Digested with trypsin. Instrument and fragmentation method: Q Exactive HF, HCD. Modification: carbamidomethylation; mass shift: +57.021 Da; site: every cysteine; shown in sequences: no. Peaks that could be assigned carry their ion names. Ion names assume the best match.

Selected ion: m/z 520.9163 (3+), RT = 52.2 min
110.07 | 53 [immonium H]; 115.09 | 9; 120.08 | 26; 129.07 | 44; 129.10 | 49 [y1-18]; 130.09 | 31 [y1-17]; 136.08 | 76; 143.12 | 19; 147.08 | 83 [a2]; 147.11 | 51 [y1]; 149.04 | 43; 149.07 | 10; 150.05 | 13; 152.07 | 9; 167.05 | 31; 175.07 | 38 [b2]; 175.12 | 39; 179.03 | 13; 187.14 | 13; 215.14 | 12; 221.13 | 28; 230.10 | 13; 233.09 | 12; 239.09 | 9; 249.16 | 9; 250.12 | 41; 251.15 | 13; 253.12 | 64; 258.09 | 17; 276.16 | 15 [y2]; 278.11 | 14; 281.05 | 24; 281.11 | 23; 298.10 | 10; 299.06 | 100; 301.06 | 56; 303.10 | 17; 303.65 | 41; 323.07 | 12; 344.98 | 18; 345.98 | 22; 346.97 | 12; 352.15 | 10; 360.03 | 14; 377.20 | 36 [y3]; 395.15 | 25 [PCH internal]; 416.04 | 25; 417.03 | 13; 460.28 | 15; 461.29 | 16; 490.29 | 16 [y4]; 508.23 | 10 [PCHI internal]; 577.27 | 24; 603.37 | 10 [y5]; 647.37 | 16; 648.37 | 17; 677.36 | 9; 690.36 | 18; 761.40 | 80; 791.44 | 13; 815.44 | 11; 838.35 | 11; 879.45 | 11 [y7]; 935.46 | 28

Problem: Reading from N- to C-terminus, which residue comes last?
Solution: The residue is lysine (K).

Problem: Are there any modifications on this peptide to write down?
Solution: Yes. Modification list: oxidation on M8.

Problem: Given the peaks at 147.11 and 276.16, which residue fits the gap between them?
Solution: The spacing comes out at 129.05. That corresponds to glutamate (E), residue mass 129.04.

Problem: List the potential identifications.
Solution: SSPCHIEM[Oxidation]ILTEK [very strong]

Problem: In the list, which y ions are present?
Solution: y1, y2, y3, y4, y5 and y7.

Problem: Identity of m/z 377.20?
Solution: m/z 377.20 is due to y3, that is, the last 3 residues (TEK), charge 1+.